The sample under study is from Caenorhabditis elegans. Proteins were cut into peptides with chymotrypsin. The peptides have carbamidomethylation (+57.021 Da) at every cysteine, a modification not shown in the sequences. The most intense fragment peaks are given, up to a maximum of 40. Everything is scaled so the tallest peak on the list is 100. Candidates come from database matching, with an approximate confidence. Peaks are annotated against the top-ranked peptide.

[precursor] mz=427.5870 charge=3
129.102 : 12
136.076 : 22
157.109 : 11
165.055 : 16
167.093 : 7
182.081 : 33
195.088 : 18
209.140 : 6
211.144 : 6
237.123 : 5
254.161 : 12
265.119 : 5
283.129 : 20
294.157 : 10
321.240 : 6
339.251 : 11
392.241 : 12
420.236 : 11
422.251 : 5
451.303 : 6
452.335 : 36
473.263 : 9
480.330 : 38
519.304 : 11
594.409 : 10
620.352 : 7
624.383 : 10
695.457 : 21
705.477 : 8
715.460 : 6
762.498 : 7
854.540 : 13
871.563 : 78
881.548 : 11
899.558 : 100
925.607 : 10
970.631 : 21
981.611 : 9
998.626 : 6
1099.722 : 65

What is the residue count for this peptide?
The peptide has 11 residues.

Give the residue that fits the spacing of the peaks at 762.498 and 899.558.
The separation is 137.060, consistent with histidine (H) at residue mass 137.059.

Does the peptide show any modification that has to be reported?
Negative.

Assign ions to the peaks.
136.08 = immonium Y; 182.08 = y1+; 254.16 = b2+; 265.12 = y2-H2O+; 283.13 = y2+; 294.16 = int GHV; 339.25 = a3+; 420.24 = int PKGH; 422.25 = int KGHV; 452.34 = a4+; 480.33 = b4+; 519.30 = int PKGHV; 620.35 = int PKGHVT; 705.48 = b6+; 762.50 = b7+; 871.56 = a8+; 881.55 = b8-H2O+; 899.56 = b8+; 970.63 = a9+; 998.63 = b9+

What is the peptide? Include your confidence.
RPLLPKGHVTY (confidence 0.99)

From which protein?
Alanine--glyoxylate aminotransferase 2, mitochondrial (CELE_T09B4.8, O02158), residues 8 to 18.